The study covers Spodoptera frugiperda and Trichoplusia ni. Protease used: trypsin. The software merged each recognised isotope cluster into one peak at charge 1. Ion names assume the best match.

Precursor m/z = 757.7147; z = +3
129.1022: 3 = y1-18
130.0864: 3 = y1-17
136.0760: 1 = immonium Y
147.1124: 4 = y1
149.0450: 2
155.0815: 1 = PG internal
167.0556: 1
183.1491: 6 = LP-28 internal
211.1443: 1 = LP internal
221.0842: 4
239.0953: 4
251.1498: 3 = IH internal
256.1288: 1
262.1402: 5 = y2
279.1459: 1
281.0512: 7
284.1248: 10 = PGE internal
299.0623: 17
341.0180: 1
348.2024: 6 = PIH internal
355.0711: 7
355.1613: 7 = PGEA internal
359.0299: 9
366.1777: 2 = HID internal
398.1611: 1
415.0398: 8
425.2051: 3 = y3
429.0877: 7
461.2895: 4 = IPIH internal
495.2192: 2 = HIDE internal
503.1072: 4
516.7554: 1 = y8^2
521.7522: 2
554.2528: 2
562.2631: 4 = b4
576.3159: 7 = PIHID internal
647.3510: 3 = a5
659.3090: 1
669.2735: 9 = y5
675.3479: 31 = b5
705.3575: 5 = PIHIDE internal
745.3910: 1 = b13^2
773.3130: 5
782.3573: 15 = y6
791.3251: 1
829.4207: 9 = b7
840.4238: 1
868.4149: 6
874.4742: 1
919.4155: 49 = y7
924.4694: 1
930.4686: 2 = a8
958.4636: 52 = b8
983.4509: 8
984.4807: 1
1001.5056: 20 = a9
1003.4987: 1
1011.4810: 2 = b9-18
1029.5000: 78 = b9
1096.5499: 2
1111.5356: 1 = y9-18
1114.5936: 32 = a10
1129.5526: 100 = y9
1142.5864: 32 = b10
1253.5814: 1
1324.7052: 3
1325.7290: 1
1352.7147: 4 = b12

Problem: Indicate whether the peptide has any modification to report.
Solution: No.

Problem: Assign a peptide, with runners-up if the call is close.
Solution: EREFLPGEAIPIHIDEYDK - very strong, 99%

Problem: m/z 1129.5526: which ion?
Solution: m/z 1129.5526 is assigned as y9, that is, the last 9 residues (PIHIDEYDK), charge 1+.